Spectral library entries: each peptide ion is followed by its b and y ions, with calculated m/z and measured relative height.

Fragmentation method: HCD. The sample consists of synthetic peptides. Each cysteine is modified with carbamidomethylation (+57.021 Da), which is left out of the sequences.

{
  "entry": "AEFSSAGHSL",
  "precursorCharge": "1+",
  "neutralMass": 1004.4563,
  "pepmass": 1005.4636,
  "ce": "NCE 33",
  "peaks": [[201.087, 25.0, "b2"], [348.155, 17.0, "b3"], [356.193, 100.0, "y3"], [413.214, 55.0, "y4"], [435.187, 12.0, "b4"], [484.251, 32.0, "y5"], [571.283, 27.0, "y6"], [593.257, 6.0, "b6"], [650.278, 12.0, "b7"], [658.315, 20.0, "y7"], [787.337, 60.0, "b8"], [805.384, 27.0, "y8"], [874.369, 45.0, "b9"]]
}

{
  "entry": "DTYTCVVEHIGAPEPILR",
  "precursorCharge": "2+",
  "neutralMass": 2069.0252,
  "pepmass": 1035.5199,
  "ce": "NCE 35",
  "peaks": [[175.119, 27.0, "y1"], [217.082, 9.0, "b2"], [288.203, 7.0, "y2"], [380.145, 10.0, "b3"], [401.287, 1.0, "y3"], [481.193, 17.0, "b4"], [498.340, 46.0, "y4"], [551.822, 7.0, "y10(2+)"], [616.343, 2.0, "y11(2+)"], [627.382, 2.0, "y5"], [641.224, 8.0, "b5"], [665.878, 3.0, "y12(2+)"], [715.412, 3.0, "y13(2+)"], [724.435, 45.0, "y6"], [740.292, 12.0, "b6"], [795.472, 16.0, "y7"], [839.360, 5.0, "b7"], [845.951, 7.0, "y15(2+)"], [852.494, 100.0, "y8"], [927.483, 4.0, "y16(2+)"], [965.578, 38.0, "y9"], [968.403, 4.0, "b8"], [978.006, 4.0, "y17(2+)"], [1102.637, 40.0, "y10"], [1105.462, 12.0, "b9"], [1218.546, 6.0, "b10"], [1231.679, 26.0, "y11"], [1275.567, 4.0, "b11"], [1330.748, 19.0, "y12"], [1346.604, 4.0, "b12"], [1429.816, 4.0, "y13"], [1589.847, 2.0, "y14"]]
}

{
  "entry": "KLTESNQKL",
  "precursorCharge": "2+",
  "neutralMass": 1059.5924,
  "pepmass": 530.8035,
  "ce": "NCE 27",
  "peaks": [[132.102, 6.7, "y1"], [242.186, 26.7, "b2"], [260.197, 26.7, "y2"], [343.234, 11.7, "b3"], [388.255, 3.3, "y3"], [401.209, 1.7, "b7(2+)"], [465.256, 13.3, "b8(2+)"], [472.277, 15.0, "b4"], [502.298, 5.0, "y4"], [559.309, 6.7, "b5"], [589.330, 20.0, "y5"], [673.352, 18.3, "b6"], [718.373, 13.3, "y6"], [801.410, 61.7, "b7"], [819.421, 100.0, "y7"], [929.505, 8.3, "b8"], [932.505, 48.3, "y8"]]
}

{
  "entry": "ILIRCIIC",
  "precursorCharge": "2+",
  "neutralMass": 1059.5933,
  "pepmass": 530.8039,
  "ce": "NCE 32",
  "peaks": [[179.048, 100.0, "y1"], [227.175, 20.0, "b2"], [292.133, 22.0, "y2"], [328.699, 8.0, "b5(2+)"], [385.241, 4.0, "b6(2+)"], [496.361, 5.0, "b4"], [656.391, 35.0, "b5"], [721.348, 16.0, "y5"], [769.475, 81.0, "b6"], [834.432, 72.0, "y6"], [882.559, 69.0, "b7"], [947.516, 27.0, "y7"]]
}

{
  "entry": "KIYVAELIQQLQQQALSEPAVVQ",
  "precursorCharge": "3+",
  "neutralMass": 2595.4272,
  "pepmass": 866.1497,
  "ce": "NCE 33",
  "peaks": [[147.076, 100.0, "y1"], [242.186, 4.0, "b2"], [246.145, 64.0, "y2"], [345.213, 2.0, "y3"], [405.250, 2.0, "b3"], [504.318, 5.0, "b4"], [513.303, 11.0, "y5"], [575.355, 3.0, "b5"], [593.845, 3.0, "b10(2+)"], [650.387, 1.0, "b11(2+)"], [704.398, 5.0, "b6"], [778.446, 2.0, "b13(2+)"], [817.482, 8.0, "b7"], [842.462, 3.0, "y8"], [877.994, 5.0, "b15(2+)"], [930.566, 9.0, "b8"], [1058.625, 4.0, "b9"], [1186.683, 3.0, "b10"]]
}

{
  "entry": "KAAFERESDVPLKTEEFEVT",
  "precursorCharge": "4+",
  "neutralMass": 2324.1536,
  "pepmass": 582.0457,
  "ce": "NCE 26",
  "peaks": [[120.066, 70.8, "y1"], [219.134, 20.7, "y2"], [517.749, 12.2, "b9(2+)"], [567.283, 43.9, "b10(2+)"], [567.965, 2.4, "b15(3+)"], [610.979, 18.3, "b16(3+)"], [615.809, 4.9, "b11(2+)"], [660.002, 25.6, "b17(3+)"], [672.351, 21.9, "b12(2+)"], [703.016, 100.0, "b18(3+)"], [736.039, 29.3, "b19(3+)"], [786.923, 2.4, "b14(2+)"], [851.444, 2.4, "b15(2+)"], [915.965, 3.7, "b16(2+)"], [954.465, 1.2, "y16(2+)"], [989.499, 3.7, "b17(2+)"], [1034.490, 1.2, "b9"], [1054.021, 20.7, "b18(2+)"], [1133.559, 3.7, "b10"]]
}

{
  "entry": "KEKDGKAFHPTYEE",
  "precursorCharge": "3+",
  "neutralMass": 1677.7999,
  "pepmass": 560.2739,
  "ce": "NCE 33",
  "peaks": [[148.060, 100.0, "y1"], [258.145, 7.0, "b2"], [277.103, 10.0, "y2"], [343.695, 8.0, "b6(2+)"], [379.214, 2.0, "b7(2+)"], [386.240, 5.0, "b3"], [440.166, 6.0, "y3"], [452.748, 3.0, "b8(2+)"], [501.267, 16.0, "b4"], [521.277, 59.0, "b9(2+)"], [558.288, 6.0, "b5"], [569.804, 6.0, "b10(2+)"], [589.777, 6.0, "y10(2+)"], [620.328, 32.0, "b11(2+)"], [638.267, 13.0, "y5"], [686.383, 3.0, "b6"], [701.859, 50.0, "b12(2+)"], [711.338, 3.0, "y12(2+)"], [766.381, 62.0, "b13(2+)"], [775.326, 3.0, "y6"], [775.860, 5.0, "y13(2+)"], [904.489, 3.0, "b8"], [993.431, 3.0, "y8"], [1041.548, 13.0, "b9"]]
}

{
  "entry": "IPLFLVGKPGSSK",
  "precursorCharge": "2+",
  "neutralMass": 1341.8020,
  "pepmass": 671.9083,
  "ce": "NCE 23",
  "peaks": [[147.113, 5.0, "y1"], [211.144, 16.0, "b2"], [234.145, 3.0, "y2"], [324.228, 14.0, "b3"], [471.297, 24.0, "b4"], [475.251, 20.0, "y5"], [510.298, 7.0, "y10(2+)"], [566.840, 14.0, "y11(2+)"], [584.381, 17.0, "b5"], [603.346, 5.0, "y6"], [615.366, 100.0, "y12(2+)"], [660.367, 42.0, "y7"], [683.449, 18.0, "b6"], [740.471, 4.0, "b7"], [759.436, 28.0, "y8"], [868.565, 7.0, "b8"], [872.520, 19.0, "y9"], [1019.588, 11.0, "y10"], [1132.672, 8.0, "y11"], [1229.725, 1.0, "y12"]]
}

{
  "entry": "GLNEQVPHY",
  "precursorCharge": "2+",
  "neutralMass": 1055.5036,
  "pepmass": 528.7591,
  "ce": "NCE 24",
  "peaks": [[171.113, 35.0, "b2"], [182.081, 6.0, "y1"], [285.156, 20.0, "b3"], [319.140, 15.0, "y2"], [386.685, 1.0, "y6(2+)"], [414.198, 16.0, "b4"], [416.193, 100.0, "y3"], [438.222, 1.0, "b8(2+)"], [443.706, 91.0, "y7(2+)"], [500.248, 8.0, "y8(2+)"], [515.261, 56.0, "y4"], [542.257, 13.0, "b5"], [641.325, 21.0, "b6"], [643.320, 46.0, "y5"], [772.362, 46.0, "y6"], [886.405, 96.0, "y7"]]
}

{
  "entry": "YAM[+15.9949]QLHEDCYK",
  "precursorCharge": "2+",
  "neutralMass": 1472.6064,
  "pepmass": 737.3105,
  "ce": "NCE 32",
  "peaks": [[147.113, 28.0, "y1"], [235.108, 33.0, "b2"], [310.176, 20.0, "y2"], [382.143, 28.0, "b3"], [426.171, 4.0, "y6(2+)"], [470.207, 36.0, "y3"], [482.713, 6.0, "y7(2+)"], [510.202, 16.0, "b4"], [546.743, 5.0, "y8(2+)"], [582.726, 2.0, "b9(2+)"], [585.234, 32.0, "y4"], [620.260, 32.0, "y9(2+)"], [623.286, 10.0, "b5"], [655.779, 22.0, "y10(2+)"], [714.276, 43.0, "y5"], [760.345, 8.0, "b6"], [851.335, 100.0, "y6"], [889.387, 5.0, "b7"], [964.419, 48.0, "y7"], [1004.414, 8.0, "b8"], [1092.478, 19.0, "y8"], [1164.445, 9.0, "b9"], [1239.513, 5.0, "y9"], [1310.550, 2.0, "y10"], [1327.508, 3.0, "b10"]]
}

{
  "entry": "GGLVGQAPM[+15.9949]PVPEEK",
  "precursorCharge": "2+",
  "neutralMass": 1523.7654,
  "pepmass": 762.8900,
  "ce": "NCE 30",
  "peaks": [[147.113, 3.0, "y1"], [228.134, 49.0, "b3"], [276.155, 10.0, "y2"], [327.203, 14.0, "b4"], [384.224, 5.0, "b5"], [405.198, 3.0, "y3"], [471.734, 14.0, "y8(2+)"], [502.251, 100.0, "y4"], [507.252, 4.0, "y9(2+)"], [571.282, 2.0, "y10(2+)"], [583.320, 15.0, "b7"], [599.792, 2.0, "y11(2+)"], [601.319, 1.0, "y5"], [649.326, 4.0, "y12(2+)"], [698.372, 33.0, "y6"], [827.408, 4.0, "b9"], [845.407, 3.0, "y7"], [924.461, 3.0, "b10"], [942.460, 77.0, "y8"], [1013.497, 28.0, "y9"], [1023.529, 13.0, "b11"], [1141.556, 5.0, "y10"], [1198.577, 39.0, "y11"], [1297.646, 3.0, "y12"]]
}

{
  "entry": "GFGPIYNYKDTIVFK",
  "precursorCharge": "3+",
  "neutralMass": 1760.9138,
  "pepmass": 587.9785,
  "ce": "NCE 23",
  "peaks": [[147.113, 1.0, "y1"], [205.097, 32.0, "b2"], [262.119, 12.0, "b3"], [294.181, 3.0, "y2"], [393.250, 1.0, "y3"], [564.308, 2.0, "y9(2+)"], [645.840, 9.0, "y10(2+)"], [702.382, 6.0, "y11(2+)"], [750.909, 22.0, "y12(2+)"], [779.419, 100.0, "y13(2+)"]]
}

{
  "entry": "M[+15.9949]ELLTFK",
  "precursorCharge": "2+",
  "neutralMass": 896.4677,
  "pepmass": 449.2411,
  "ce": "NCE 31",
  "peaks": [[147.113, 72.0, "y1"], [277.085, 39.0, "b2"], [294.181, 85.0, "y2"], [311.202, 2.0, "y5(2+)"], [390.169, 41.0, "b3"], [395.229, 100.0, "y3"], [503.253, 5.0, "b4"], [508.313, 100.0, "y4"], [621.397, 93.0, "y5"], [750.440, 40.0, "y6"]]
}